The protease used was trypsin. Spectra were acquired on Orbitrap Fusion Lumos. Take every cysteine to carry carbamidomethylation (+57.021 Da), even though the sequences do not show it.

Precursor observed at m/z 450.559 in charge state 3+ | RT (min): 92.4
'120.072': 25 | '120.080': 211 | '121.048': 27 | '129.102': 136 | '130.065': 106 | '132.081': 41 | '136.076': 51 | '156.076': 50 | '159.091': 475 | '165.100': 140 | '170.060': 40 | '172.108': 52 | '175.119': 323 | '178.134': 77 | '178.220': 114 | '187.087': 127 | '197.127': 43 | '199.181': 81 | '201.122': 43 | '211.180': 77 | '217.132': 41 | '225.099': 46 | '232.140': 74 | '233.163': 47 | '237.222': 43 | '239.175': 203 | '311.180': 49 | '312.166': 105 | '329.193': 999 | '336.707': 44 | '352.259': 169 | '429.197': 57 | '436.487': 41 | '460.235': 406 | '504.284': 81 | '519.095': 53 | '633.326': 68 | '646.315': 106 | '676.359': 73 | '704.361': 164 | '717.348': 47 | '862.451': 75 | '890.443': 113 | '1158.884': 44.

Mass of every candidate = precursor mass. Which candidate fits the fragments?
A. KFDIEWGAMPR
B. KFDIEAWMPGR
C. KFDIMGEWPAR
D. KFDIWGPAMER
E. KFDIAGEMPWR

It's B: KFDIEAWMPGR.

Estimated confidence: high, 99%
Explained peaks:
mz,ion
329.19,y3
159.09,Imm-W
460.24,y4
175.12,y1
120.08,Imm-F
704.36,b6
165.10,y3^2
890.44,b7
646.32,y5
312.17,y3-NH3
504.28,b4
862.45,a7
232.14,y2
633.33,b5
429.20,internal DIEA
311.18,y3-H2O
717.35,y6